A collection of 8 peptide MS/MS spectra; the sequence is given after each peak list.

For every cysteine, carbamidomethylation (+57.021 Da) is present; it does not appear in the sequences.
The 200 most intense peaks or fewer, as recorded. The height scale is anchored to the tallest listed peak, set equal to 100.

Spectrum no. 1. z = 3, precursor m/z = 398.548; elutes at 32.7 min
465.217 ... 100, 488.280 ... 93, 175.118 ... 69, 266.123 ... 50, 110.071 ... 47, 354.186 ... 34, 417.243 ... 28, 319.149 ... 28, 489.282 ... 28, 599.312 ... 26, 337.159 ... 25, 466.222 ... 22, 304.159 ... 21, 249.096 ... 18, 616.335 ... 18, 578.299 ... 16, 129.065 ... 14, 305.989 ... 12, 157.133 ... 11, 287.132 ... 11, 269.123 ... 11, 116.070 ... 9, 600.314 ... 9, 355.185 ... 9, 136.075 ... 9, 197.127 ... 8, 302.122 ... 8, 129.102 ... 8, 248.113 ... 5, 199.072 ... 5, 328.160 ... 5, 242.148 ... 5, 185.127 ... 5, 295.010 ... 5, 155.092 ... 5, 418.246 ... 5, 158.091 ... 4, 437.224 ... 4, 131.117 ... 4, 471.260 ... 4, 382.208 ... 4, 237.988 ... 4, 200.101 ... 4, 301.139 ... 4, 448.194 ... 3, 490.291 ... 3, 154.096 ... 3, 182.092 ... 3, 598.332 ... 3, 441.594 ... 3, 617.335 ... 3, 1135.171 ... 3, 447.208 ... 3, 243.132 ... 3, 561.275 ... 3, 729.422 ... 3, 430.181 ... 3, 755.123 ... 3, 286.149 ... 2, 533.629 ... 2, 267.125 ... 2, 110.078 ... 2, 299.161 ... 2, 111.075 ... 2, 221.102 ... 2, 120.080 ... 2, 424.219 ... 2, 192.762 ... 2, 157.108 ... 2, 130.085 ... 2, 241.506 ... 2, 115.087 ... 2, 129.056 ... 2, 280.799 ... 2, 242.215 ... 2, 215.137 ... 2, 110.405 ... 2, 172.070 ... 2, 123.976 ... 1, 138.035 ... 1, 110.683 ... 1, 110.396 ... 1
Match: HQAQLQALER
Certainty: 99%
Modifications: none
Share of listed intensity explained: 76%
From protein: THAP domain-containing protein 8 (THAP8, Q8NA92)
Location: 194-203
Precursor neutral mass: 1192.622 Da
Order taken from the database: H1-Q2
Peak annotations: 175.12 -> y1, 304.16 -> y2, 417.24 -> y3, 488.28 -> y4, 616.34 -> y5, 729.42 -> y6, 266.12 -> b2, 337.16 -> b3, 465.22 -> b4, 578.30 -> b5, 157.11 -> y1-H2O, 158.09 -> y1-NH3, 286.15 -> y2-H2O, 287.13 -> y2-NH3, 598.33 -> y5-H2O, 599.31 -> y5-NH3, 248.11 -> b2-H2O, 249.10 -> b2-NH3, 319.15 -> b3-H2O, 447.21 -> b4-H2O, 448.19 -> b4-NH3, 561.28 -> b5-NH3, 437.22 -> a4, 157.13 -> internal-AL-CO, 185.13 -> internal-AL, 200.10 -> internal-QA, 215.14 -> internal-LE-CO, 242.15 -> internal-QL, 243.13 -> internal-LE, 328.16 -> internal-QAQ, 110.07 -> Imm-H, 267.13 -> b2 iso1, 418.25 -> y3 iso1, 466.22 -> b4 iso1, 489.28 -> y4 iso1, 600.31 -> y5-NH3 iso1, 617.34 -> y5 iso1

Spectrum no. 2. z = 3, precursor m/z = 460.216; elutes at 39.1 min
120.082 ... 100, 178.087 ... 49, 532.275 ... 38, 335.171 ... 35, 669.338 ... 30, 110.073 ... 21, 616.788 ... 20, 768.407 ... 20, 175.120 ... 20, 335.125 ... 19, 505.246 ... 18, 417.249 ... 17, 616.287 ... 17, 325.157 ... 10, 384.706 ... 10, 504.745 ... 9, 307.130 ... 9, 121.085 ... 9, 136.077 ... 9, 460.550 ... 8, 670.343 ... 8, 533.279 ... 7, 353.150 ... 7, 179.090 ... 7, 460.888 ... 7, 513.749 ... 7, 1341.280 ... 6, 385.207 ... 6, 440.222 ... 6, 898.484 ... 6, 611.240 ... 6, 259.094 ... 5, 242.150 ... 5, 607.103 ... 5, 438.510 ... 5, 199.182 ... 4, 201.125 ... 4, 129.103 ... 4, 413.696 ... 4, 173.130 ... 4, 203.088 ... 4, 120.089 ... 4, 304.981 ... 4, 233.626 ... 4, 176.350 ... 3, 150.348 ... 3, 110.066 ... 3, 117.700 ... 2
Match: (+42.01)-FYEEVHDLER
Certainty: 99%
Modifications: acetylation on the N-terminus
Share of listed intensity explained: 63%
Precursor neutral mass: 1377.626 Da
Order taken from the database: F1-Y2, L8-E9
Peak annotations: 175.12 -> y1, 417.25 -> y3, 532.28 -> y4, 669.34 -> y5, 335.17 -> y5 2+, 768.41 -> y6, 384.71 -> y6 2+, 513.75 -> y8 2+, 353.15 -> b2, 611.24 -> b4, 440.22 -> y7-H2O 2+, 504.75 -> y8-H2O 2+, 325.16 -> a2, 259.09 -> internal-EE, 110.07 -> Imm-H, 120.08 -> Imm-F, 136.08 -> Imm-Y, 121.09 -> Imm-F iso1, 385.21 -> y6 2+ iso1, 533.28 -> y4 iso1, 670.34 -> y5 iso1

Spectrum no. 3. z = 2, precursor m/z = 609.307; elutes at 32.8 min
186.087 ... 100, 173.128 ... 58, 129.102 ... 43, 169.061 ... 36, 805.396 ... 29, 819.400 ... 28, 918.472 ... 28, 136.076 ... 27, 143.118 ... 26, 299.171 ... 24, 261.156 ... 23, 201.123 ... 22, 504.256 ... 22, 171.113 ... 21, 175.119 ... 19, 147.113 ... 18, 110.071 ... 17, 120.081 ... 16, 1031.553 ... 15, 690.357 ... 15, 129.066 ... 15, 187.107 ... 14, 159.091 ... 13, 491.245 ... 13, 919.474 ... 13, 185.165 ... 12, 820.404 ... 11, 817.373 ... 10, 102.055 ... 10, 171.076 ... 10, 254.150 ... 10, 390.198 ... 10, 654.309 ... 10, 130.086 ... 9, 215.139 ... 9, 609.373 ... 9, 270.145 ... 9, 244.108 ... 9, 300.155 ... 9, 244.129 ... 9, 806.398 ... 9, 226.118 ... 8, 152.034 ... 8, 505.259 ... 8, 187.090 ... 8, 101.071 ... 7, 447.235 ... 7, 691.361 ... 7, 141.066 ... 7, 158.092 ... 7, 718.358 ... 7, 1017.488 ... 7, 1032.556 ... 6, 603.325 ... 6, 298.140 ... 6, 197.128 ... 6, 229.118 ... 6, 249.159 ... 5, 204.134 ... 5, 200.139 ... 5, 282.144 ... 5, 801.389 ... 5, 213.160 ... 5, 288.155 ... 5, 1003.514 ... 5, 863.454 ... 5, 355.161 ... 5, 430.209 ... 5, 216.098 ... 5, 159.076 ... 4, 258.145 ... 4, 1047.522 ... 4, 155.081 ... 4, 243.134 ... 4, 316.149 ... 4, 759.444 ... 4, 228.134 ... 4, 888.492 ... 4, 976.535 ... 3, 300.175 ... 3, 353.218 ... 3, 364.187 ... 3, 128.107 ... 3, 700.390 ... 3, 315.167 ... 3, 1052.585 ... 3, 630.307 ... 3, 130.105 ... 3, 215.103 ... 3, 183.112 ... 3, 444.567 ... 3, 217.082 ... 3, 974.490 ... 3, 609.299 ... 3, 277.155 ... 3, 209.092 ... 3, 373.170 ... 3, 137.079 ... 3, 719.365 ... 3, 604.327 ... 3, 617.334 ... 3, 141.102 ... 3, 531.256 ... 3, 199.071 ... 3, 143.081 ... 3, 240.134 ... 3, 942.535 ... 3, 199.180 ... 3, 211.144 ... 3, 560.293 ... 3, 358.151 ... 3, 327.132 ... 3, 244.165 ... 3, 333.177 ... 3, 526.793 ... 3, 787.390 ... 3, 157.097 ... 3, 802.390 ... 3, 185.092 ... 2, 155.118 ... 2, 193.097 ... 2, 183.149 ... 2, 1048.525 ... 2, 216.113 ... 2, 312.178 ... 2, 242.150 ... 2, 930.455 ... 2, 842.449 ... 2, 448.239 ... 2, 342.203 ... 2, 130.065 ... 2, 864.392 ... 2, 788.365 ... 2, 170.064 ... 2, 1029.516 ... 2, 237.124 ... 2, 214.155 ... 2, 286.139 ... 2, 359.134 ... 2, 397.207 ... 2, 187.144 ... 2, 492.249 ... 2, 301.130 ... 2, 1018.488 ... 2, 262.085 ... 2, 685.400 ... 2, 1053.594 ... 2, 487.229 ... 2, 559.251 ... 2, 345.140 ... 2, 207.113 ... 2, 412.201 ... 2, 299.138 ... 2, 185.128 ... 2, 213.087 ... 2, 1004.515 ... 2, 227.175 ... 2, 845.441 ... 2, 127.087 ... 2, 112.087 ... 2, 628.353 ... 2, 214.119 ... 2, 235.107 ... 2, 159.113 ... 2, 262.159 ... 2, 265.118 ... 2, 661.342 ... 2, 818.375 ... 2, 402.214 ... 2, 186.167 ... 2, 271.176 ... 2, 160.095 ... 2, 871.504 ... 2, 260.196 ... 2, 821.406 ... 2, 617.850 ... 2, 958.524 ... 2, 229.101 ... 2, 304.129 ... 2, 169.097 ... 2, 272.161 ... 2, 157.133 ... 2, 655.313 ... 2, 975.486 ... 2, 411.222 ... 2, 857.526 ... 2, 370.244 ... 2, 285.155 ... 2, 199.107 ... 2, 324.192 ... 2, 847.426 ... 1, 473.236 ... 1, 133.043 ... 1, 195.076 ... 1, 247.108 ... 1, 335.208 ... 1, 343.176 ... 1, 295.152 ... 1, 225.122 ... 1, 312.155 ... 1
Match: GQLVESVGWNK via the M+1 peak
Certainty: 90%
Modifications: none
Share of listed intensity explained: 42%
From protein: Vacuolar protein sorting-associated protein 18 homolog (VPS18, Q9P253)
Location: 139-149
Precursor neutral mass: 1216.599 Da (M+1 peak)
Order taken from the database: G1-Q2
Peak annotations: 147.11 -> y1, 261.16 -> y2, 447.24 -> y3, 504.26 -> y4, 603.33 -> y5, 690.36 -> y6, 819.40 -> y7, 918.47 -> y8, 1031.55 -> y9, 186.09 -> b2, 299.17 -> b3, 129.10 -> y1-H2O, 130.09 -> y1-NH3, 244.13 -> y2-NH3, 430.21 -> y3-NH3, 487.23 -> y4-NH3, 801.39 -> y7-H2O, 169.06 -> b2-NH3, 282.14 -> b3-NH3, 158.09 -> a2, 271.18 -> a3, 298.14 -> internal-VES-H2O, 316.15 -> internal-VES, 324.19 -> internal-LVE-H2O, 342.20 -> internal-LVE, 343.18 -> internal-VGW, 358.15 -> internal-GWN, 373.17 -> internal-ESVG, 101.07 -> Imm-Q, 102.06 -> Imm-E, 159.09 -> Imm-W, 130.11 -> y1-H2O iso1, 160.10 -> Imm-W iso1, 170.06 -> b2-NH3 iso1, 187.09 -> b2 iso1, 262.16 -> y2 iso1, 300.18 -> b3 iso1, 448.24 -> y3 iso1, 505.26 -> y4 iso1, 604.33 -> y5 iso1, 691.36 -> y6 iso1, 802.39 -> y7-H2O iso1, 820.40 -> y7 iso1, 821.41 -> y7 iso2, 919.47 -> y8 iso1, 1032.56 -> y9 iso1

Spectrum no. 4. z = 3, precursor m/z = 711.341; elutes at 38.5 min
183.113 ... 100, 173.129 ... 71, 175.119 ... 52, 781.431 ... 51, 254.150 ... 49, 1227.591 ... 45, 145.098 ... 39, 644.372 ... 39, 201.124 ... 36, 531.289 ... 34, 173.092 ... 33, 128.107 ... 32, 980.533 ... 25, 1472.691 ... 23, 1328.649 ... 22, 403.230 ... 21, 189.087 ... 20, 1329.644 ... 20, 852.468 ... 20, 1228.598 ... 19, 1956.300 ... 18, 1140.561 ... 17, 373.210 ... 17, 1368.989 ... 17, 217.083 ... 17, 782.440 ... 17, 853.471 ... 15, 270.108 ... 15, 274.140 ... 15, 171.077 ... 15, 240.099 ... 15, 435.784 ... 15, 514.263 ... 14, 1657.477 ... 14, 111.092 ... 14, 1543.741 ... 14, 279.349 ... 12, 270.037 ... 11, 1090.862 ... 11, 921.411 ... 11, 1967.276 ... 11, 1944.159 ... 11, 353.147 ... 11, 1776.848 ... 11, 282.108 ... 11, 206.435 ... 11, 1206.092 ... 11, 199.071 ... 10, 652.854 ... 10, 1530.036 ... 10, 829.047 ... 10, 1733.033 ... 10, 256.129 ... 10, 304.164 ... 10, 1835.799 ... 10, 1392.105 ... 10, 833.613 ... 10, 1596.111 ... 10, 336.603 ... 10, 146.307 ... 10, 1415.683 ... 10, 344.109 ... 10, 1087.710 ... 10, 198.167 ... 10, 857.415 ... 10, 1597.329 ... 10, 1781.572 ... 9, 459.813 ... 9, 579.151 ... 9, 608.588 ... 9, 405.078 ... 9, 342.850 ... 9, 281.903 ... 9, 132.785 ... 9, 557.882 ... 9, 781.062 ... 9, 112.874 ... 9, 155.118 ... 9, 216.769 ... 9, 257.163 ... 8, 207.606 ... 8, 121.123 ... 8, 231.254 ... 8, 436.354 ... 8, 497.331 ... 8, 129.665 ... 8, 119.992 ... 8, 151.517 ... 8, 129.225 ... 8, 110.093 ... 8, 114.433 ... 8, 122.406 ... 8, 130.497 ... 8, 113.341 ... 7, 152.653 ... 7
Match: VTATN(+0.98)TAGSTSCQAHLQVER
Certainty: 90%
Other candidates: VTATNTAGSTSCQAHLQVER via the M+1 peak (10%)
The extra dalton could be deamidation or an isotope peak.
Modifications: deamidation on N5
Share of listed intensity explained: 58%
From protein: Titin (TTN, Q8WZ42)
Location: 32795-32814
Precursor neutral mass: 2131.001 Da
Order taken from the database: V1-T2, A3-T4, N5-T6
Peak annotations (first sequence): 175.12 -> y1, 304.16 -> y2, 403.23 -> y3, 531.29 -> y4, 644.37 -> y5, 781.43 -> y6, 852.47 -> y7, 980.53 -> y8, 1140.56 -> y9, 1227.59 -> y10, 1328.65 -> y11, 1415.68 -> y12, 1472.69 -> y13, 1543.74 -> y14, 201.12 -> b2, 373.21 -> b4, 514.26 -> y4-NH3, 183.11 -> b2-H2O, 254.15 -> b3-H2O, 173.13 -> a2, 145.10 -> internal-TA-CO, 171.08 -> internal-ST-H2O, 173.09 -> internal-TA, 189.09 -> internal-ST, 199.07 -> internal-TN(+0.98)-H2O, 217.08 -> internal-TN(+0.98), 256.13 -> internal-TAT-H2O, 274.14 -> internal-TAT, 782.44 -> y6 iso1, 853.47 -> y7 iso1, 1228.60 -> y10 iso1, 1329.64 -> y11 iso1

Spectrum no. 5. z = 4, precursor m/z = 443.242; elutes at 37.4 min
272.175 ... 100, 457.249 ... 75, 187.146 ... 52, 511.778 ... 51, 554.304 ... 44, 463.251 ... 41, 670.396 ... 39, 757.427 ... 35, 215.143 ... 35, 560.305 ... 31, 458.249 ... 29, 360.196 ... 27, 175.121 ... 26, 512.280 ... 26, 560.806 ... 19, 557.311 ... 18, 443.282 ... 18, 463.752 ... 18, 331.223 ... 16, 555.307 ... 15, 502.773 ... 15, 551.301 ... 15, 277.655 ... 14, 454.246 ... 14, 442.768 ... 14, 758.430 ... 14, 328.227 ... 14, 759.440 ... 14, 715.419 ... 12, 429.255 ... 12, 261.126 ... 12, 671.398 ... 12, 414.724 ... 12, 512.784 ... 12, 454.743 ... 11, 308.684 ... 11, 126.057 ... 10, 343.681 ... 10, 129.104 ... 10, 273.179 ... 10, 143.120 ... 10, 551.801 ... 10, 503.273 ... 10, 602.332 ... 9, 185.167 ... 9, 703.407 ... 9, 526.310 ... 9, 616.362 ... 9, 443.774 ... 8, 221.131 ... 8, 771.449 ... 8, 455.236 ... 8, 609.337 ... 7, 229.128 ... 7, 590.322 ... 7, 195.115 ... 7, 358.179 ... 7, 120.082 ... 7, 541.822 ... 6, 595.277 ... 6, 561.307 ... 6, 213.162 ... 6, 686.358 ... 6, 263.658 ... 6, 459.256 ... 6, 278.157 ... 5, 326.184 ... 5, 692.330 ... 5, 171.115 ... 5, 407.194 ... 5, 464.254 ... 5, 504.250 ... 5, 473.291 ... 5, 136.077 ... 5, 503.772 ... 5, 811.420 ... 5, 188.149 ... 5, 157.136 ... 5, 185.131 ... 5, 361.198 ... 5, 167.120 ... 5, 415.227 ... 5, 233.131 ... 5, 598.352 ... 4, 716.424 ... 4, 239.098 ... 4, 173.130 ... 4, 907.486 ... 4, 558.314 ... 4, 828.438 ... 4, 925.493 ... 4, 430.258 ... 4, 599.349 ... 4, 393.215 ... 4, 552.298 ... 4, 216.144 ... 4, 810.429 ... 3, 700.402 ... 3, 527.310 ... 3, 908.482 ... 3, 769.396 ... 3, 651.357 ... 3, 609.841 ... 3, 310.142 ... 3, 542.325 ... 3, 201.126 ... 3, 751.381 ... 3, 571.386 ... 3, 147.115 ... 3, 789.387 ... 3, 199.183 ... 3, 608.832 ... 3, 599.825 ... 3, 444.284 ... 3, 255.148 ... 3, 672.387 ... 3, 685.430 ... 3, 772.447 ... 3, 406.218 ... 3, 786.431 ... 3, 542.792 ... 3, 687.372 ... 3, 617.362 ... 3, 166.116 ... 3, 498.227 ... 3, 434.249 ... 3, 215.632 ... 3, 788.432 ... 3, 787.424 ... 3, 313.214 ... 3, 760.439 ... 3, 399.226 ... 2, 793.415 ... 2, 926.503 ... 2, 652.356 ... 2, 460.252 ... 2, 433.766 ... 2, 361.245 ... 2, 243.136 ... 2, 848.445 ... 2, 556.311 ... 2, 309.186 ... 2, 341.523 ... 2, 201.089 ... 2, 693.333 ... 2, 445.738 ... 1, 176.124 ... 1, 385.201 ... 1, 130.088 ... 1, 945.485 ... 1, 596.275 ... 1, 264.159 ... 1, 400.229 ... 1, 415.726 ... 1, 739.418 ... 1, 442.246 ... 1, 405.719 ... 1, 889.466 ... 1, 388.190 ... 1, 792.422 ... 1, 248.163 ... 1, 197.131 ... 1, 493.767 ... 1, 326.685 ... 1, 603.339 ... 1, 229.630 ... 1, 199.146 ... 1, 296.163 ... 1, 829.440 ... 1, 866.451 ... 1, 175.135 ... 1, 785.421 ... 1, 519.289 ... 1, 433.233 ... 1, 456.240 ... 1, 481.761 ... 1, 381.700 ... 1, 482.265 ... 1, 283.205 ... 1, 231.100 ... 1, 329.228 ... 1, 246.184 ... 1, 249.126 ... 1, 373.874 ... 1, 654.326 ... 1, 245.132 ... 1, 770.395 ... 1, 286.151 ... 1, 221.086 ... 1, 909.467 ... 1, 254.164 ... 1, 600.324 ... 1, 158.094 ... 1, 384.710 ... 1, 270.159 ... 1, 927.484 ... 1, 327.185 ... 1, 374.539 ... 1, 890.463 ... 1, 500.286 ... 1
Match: PYVPPPPPPPDGLDRR
Certainty: 99%
Modifications: none
Share of listed intensity explained: 49%
From protein: Lysyl oxidase homolog 1 (LOXL1, Q08397)
Location: 258-273
Precursor neutral mass: 1768.939 Da
Order taken from the database: P1-Y2, P10-D11, G12-D14
Peak annotations: 175.12 -> y1, 331.22 -> y2, 166.12 -> y2 2+, 616.36 -> y5, 308.68 -> y5 2+, 828.44 -> y7, 414.72 -> y7 2+, 925.49 -> y8, 463.25 -> y8 2+, 511.78 -> y9 2+, 341.52 -> y9 3+, 560.31 -> y10 2+, 373.87 -> y10 3+, 608.83 -> y11 2+, 261.13 -> b2, 360.20 -> b3, 457.25 -> b4, 554.30 -> b5, 651.36 -> b6, 158.09 -> y1-NH3, 313.21 -> y2-H2O, 598.35 -> y5-H2O, 810.43 -> y7-H2O, 811.42 -> y7-NH3, 405.72 -> y7-H2O 2+, 907.49 -> y8-H2O, 454.25 -> y8-H2O 2+, 502.77 -> y9-H2O 2+, 551.30 -> y10-H2O 2+, 599.83 -> y11-H2O 2+, 233.13 -> a2, 429.26 -> a4, 526.31 -> a5, 143.12 -> internal-GL-CO, 167.12 -> internal-PP-CO, 171.12 -> internal-GL, 195.12 -> internal-PP, 197.13 -> internal-VP, 310.14 -> internal-PPD, 407.19 -> internal-PPPD, 442.25 -> internal-GLDR, 498.23 -> internal-PDGLD, 504.25 -> internal-PPPPD, 595.28 -> internal-PPDGLD, 654.33 -> internal-PDGLDR, 136.08 -> Imm-Y, 176.12 -> y1 iso1, 309.19 -> y5 2+ iso1, 361.20 -> b3 iso1, 415.23 -> y7 2+ iso1, 415.73 -> y7 2+ iso2, 430.26 -> a4 iso1, 454.74 -> y8-H2O 2+ iso1, 458.25 -> b4 iso1, 459.26 -> b4 iso2, 463.75 -> y8 2+ iso1, 464.25 -> y8 2+ iso2, 503.27 -> y9-H2O 2+ iso1, 503.77 -> y9-H2O 2+ iso2, 512.28 -> y9 2+ iso1, 512.78 -> y9 2+ iso2, 527.31 -> a5 iso1, 551.80 -> y10-H2O 2+ iso1, 552.30 -> y10-H2O 2+ iso2, 555.31 -> b5 iso1, 556.31 -> b5 iso2, 560.81 -> y10 2+ iso1, 561.31 -> y10 2+ iso2, 596.28 -> internal-PPDGLD iso1, 600.32 -> y11-H2O 2+ iso1, 617.36 -> y5 iso1, 652.36 -> b6 iso1, 829.44 -> y7 iso1, 908.48 -> y8-H2O iso1, 926.50 -> y8 iso1

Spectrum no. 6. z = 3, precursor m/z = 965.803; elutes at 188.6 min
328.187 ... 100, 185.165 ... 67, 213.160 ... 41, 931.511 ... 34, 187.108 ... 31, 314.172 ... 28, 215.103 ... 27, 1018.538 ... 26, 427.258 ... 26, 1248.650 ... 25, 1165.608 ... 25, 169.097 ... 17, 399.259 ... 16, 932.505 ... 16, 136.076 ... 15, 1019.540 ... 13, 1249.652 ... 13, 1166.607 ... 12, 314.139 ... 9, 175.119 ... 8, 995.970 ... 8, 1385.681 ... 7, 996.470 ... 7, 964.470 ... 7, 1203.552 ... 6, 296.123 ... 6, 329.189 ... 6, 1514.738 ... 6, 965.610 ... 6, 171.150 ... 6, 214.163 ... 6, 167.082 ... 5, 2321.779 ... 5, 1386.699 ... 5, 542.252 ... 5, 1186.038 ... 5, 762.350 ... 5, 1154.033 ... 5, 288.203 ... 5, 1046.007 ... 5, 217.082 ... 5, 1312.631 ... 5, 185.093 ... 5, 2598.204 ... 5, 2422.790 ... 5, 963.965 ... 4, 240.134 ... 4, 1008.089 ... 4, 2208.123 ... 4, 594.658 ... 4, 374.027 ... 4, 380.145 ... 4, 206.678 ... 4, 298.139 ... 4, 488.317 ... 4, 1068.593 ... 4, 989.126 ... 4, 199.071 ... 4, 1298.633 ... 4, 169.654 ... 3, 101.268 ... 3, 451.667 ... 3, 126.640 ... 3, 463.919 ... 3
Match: LVDVVSEYPSEVEHM(+15.99)FSPSCVSLLR
Certainty: 90%
Modifications: oxidation on M15
Share of listed intensity explained: 73%
From protein: Placenta growth factor (PGF, P49763)
Location: 58-82
Precursor neutral mass: 2894.387 Da
Order taken from the database: L1-V2, V5-Y8, P9-H14, P18-V21, S22-L23
Peak annotations: 175.12 -> y1, 288.20 -> y2, 488.32 -> y4, 931.51 -> y8, 1018.54 -> y9, 1165.61 -> y10, 1312.63 -> y11, 995.97 -> y17 2+, 213.16 -> b2, 328.19 -> b3, 427.26 -> b4, 1514.74 -> y13-CH4SO, 185.17 -> a2, 399.26 -> a4, 167.08 -> internal-PS-H2O, 169.10 -> internal-VS-H2O, 185.09 -> internal-PS, 187.11 -> internal-VS, 199.07 -> internal-SE-H2O, 215.10 -> internal-VD, 217.08 -> internal-SE, 314.17 -> internal-VDV, 380.15 -> internal-SEY, 136.08 -> Imm-Y, 214.16 -> b2 iso1, 329.19 -> b3 iso1, 996.47 -> y17 2+ iso1, 1019.54 -> y9 iso1, 1166.61 -> y10 iso1

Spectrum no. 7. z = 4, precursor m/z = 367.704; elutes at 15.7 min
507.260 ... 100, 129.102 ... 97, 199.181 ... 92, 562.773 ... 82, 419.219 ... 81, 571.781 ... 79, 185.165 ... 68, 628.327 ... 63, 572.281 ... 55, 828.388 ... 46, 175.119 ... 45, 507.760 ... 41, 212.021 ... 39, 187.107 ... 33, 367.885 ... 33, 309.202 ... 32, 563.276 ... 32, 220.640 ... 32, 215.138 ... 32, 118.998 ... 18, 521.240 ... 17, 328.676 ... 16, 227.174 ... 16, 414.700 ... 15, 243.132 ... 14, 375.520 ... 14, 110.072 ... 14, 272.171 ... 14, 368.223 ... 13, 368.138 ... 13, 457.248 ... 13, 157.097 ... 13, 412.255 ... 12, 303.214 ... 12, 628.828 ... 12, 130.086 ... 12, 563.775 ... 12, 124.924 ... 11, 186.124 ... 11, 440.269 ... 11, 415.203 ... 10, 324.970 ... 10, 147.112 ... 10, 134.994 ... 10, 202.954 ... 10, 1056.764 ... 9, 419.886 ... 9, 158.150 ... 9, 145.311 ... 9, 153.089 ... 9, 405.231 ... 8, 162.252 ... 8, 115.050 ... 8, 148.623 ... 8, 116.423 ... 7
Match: VLLQ(+0.98)GKGDSEHKR
Certainty: 99%
Modifications: deamidation on Q4
Share of listed intensity explained: 66%
From protein: Myosin-9 (MYH9, P35579)
Location: 1235-1247
Precursor neutral mass: 1466.787 Da
Order taken from the database: V1-L2, G5-K6, G7-D8, S9-E10
Peak annotations: 175.12 -> y1, 303.21 -> y2, 440.27 -> y3, 220.64 -> y3 2+, 328.68 -> y5 2+, 828.39 -> y7, 414.70 -> y7 2+, 507.26 -> y9 2+, 571.78 -> y10 2+, 628.33 -> y11 2+, 419.22 -> y11 3+, 562.77 -> y10-H2O 2+, 185.17 -> a2, 186.12 -> internal-GK, 199.18 -> internal-LL-CO, 215.14 -> internal-LQ(+0.98)-CO, 227.17 -> internal-LL, 243.13 -> internal-LQ(+0.98), 110.07 -> Imm-H, 415.20 -> y7 2+ iso1, 507.76 -> y9 2+ iso1, 563.28 -> y10-H2O 2+ iso1, 563.78 -> y10-H2O 2+ iso2, 572.28 -> y10 2+ iso1, 628.83 -> y11 2+ iso1

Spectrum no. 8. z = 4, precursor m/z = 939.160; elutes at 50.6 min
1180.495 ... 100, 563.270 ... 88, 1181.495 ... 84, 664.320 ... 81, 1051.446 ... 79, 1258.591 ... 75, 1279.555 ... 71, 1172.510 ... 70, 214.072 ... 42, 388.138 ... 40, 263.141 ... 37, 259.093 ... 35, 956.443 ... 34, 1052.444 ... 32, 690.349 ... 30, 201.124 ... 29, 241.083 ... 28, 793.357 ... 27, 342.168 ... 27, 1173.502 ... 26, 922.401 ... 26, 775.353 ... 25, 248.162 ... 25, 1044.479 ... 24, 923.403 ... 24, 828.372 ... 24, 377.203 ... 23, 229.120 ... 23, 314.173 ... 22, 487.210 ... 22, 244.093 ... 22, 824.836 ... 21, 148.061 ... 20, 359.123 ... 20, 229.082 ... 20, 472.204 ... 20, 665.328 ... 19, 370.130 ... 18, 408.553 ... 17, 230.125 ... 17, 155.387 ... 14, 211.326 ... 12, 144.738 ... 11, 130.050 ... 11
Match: (+42.01)-MADIDNKEQSELDQDLDDVEEVEEEETGEETK
Certainty: 90%
Modifications: acetylation on the N-terminus
Share of listed intensity explained: 61%
From protein: Nucleosome assembly protein 1-like 1 (NAP1L1, P55209)
Location: 1-32
Precursor neutral mass: 3752.611 Da
Order taken from the database: M1-E21, G28-E29, T31-K32
Peak annotations: 248.16 -> y2, 377.20 -> y3, 563.27 -> y5, 664.32 -> y6, 793.36 -> y7, 922.40 -> y8, 1051.45 -> y9, 1180.50 -> y10, 1279.56 -> y11, 775.35 -> y7-H2O, 201.12 -> internal-DI-CO, 229.12 -> internal-DI, 241.08 -> internal-EE-H2O, 244.09 -> internal-DQ, 259.09 -> internal-EE, 359.12 -> internal-DQD, 388.14 -> internal-EEE, 472.20 -> internal-LDQD, 665.33 -> y6 iso1, 923.40 -> y8 iso1, 1052.44 -> y9 iso1, 1181.50 -> y10 iso1

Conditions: Sample from Homo sapiens. Proteins were subjected to digestion with trypsin. The peptide ions were fragmented by HCD.